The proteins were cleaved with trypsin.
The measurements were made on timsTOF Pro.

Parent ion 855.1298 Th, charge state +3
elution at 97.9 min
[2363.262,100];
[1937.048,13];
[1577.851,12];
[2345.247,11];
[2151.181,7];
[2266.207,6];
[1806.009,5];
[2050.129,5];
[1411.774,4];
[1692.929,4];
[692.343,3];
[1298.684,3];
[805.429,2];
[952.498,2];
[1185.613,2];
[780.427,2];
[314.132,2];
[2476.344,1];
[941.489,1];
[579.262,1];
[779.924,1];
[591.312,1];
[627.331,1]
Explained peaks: 952.498 y9 | 1298.684 b14 | 1806.009 b19
Top hit: VIGGARLGEGTSVTVTIPPNDSPLGR, 0.60
Precursor neutral mass: 2562.368 Da